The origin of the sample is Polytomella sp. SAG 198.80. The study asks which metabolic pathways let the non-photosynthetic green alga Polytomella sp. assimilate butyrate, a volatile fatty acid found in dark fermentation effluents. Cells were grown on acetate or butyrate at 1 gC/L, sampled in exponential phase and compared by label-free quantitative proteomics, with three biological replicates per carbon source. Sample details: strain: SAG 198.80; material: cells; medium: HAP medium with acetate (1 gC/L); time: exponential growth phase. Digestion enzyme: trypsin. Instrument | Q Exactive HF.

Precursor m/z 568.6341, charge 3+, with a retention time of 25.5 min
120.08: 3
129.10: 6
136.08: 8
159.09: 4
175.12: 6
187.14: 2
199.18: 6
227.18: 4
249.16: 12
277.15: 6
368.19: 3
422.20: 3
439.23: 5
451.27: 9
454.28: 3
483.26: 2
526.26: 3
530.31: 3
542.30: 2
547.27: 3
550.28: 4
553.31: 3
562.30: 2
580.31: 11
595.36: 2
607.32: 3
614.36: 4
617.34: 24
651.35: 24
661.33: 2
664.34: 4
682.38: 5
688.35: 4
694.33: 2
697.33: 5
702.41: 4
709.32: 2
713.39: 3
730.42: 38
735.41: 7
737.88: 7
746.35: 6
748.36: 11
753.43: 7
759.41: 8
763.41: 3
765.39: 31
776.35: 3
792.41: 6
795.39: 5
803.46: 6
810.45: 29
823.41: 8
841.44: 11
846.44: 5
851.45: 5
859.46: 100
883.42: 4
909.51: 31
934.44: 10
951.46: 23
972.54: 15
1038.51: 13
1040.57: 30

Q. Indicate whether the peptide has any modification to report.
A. None to report.

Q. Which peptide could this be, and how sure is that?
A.
  KVPGVNASWNAEYIR [near certain]

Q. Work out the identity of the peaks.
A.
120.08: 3 n/a
129.10: 6 n/a
136.08: 8 immonium Y
159.09: 4 immonium W
175.12: 6 y1
187.14: 2 n/a
199.18: 6 n/a
227.18: 4 n/a
249.16: 12 n/a
277.15: 6 n/a
368.19: 3 int PGVN
422.20: 3 n/a
439.23: 5 int PGVNA
451.27: 9 y3
454.28: 3 n/a
483.26: 2 n/a
526.26: 3 int PGVNAS
530.31: 3 n/a
542.30: 2 n/a
547.27: 3 n/a
550.28: 4 n/a
553.31: 3 n/a
562.30: 2 y4-H2O
580.31: 11 y4
595.36: 2 b6
607.32: 3 n/a
614.36: 4 n/a
617.34: 24 n/a
651.35: 24 y5
661.33: 2 n/a
664.34: 4 n/a
682.38: 5 n/a
688.35: 4 n/a
694.33: 2 n/a
697.33: 5 n/a
702.41: 4 n/a
709.32: 2 n/a
713.39: 3 n/a
730.42: 38 n/a
735.41: 7 b8-H2O
737.88: 7 n/a
746.35: 6 n/a
748.36: 11 y6-NH3
753.43: 7 b8
759.41: 8 n/a
763.41: 3 n/a
765.39: 31 y6
776.35: 3 n/a
792.41: 6 n/a
795.39: 5 n/a
803.46: 6 n/a
810.45: 29 n/a
823.41: 8 n/a
841.44: 11 n/a
846.44: 5 n/a
851.45: 5 n/a
859.46: 100 n/a
883.42: 4 n/a
909.51: 31 n/a
934.44: 10 y7-NH3
951.46: 23 y7
972.54: 15 n/a
1038.51: 13 y8
1040.57: 30 n/a

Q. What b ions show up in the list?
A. b6 and b8.

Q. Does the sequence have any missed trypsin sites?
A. Yes, 1: after K1.

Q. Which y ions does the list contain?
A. y1, y3, y4, y5, y6, y7 and y8.